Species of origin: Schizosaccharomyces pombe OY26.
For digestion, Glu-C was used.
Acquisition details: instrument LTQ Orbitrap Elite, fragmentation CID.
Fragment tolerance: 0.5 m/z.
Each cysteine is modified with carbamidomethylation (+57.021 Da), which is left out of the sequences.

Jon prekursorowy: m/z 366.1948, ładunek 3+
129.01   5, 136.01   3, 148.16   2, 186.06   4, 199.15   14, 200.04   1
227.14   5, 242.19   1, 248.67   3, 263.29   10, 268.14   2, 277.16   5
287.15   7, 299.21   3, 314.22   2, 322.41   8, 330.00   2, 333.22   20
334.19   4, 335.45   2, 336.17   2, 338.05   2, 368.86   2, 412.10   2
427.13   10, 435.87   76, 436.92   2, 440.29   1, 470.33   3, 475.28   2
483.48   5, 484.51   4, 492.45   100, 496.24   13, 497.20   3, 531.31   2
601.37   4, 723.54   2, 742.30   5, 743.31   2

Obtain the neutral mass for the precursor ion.
Applying (m/z − 1.00728) × 3 yields 1095.563 Da.

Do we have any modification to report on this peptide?
None to report.

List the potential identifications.
* LLKDMYGKE [0.99]

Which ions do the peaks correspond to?
148.16 = y1, 333.22 = y3, 496.24 = y4, 248.67 = y4^2+, 742.30 = y6, 435.87 = y7^2+, 492.45 = y8^2+, 470.33 = b4, 601.37 = b5, 199.15 = a2, 427.13 = y7-NH3^2+ or y7-H2O^2+, 136.01 = Y immonium, 497.20 = y4 13C, 743.31 = y6 13C